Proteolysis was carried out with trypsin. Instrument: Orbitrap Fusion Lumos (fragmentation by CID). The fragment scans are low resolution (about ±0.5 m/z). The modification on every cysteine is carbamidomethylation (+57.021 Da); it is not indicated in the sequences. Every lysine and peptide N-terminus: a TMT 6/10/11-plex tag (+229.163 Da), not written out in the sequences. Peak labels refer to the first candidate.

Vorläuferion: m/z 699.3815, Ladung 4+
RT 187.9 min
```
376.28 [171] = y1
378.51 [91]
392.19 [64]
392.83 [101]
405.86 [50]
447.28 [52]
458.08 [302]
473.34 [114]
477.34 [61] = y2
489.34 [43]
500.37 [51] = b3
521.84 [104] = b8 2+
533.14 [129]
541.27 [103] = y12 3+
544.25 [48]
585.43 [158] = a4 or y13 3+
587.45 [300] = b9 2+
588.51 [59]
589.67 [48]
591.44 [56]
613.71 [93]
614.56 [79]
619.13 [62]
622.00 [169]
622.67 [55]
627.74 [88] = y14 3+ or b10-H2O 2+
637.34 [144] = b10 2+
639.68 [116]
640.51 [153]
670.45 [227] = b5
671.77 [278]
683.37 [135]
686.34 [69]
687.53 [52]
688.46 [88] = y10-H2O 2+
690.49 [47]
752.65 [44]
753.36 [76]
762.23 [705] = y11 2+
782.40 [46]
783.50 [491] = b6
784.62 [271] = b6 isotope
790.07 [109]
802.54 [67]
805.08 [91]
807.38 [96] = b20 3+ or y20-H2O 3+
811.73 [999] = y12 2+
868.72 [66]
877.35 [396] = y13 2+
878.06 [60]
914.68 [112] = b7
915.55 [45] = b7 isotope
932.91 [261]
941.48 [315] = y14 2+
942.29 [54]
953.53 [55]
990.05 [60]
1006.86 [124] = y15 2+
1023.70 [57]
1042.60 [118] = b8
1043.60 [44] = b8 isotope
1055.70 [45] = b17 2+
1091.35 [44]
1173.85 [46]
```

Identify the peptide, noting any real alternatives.
1. QAALGIMQMVEDTLIEHAHTK: confident

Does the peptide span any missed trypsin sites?
Missed sites: 0.